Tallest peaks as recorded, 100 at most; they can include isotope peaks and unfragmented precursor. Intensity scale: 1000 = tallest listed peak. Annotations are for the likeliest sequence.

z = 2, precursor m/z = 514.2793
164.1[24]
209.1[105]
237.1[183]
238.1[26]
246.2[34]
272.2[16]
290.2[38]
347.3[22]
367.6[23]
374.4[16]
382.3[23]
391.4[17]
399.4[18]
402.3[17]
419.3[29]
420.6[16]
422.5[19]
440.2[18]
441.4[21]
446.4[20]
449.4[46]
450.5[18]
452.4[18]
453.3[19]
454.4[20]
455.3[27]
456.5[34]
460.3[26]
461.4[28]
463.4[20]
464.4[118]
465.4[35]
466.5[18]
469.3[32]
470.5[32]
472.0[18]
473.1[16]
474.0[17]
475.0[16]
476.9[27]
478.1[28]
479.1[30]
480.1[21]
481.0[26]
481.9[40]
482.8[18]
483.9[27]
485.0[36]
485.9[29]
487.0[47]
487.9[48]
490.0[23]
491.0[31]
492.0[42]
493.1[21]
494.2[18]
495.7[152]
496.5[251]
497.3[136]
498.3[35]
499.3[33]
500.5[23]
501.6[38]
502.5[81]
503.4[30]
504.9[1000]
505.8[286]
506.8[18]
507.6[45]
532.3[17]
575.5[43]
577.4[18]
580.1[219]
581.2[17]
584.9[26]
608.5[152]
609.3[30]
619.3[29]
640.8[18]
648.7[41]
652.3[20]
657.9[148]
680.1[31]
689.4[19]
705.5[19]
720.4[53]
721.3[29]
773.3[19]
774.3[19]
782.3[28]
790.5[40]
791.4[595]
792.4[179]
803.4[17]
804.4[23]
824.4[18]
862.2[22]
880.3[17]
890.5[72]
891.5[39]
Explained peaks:
mz,ion
209.1,a2
237.1,b2
290.2,b3-H2O
419.3,y4
504.9,prec-H2O++
619.3,y6
720.4,y7
721.3,y7 isotope
791.4,y8
792.4,y8 isotope
890.5,y9
891.5,y9 isotope
Likeliest peptide: HVATSLSQGK (high)
Molecular formula: C43H74N14O15
Theoretical neutral mass: 1026.5458 Da
Precursor mass error: -1.7 ppm
Protein match: Tripartite motif-containing protein 56 (CGI_10027034, K1QI86)
Residues: 88-97
Neutral mass: 1026.544 Da

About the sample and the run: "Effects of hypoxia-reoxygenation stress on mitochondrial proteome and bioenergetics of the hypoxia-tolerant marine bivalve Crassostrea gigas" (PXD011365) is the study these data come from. Sample origin: Magallana gigas. Conditions of this sample: material: gill mitochondria; extract: phosphoprotein-enriched mitochondrial proteins. Proteolysis: trypsin. Fragment tolerance: 0.5 m/z.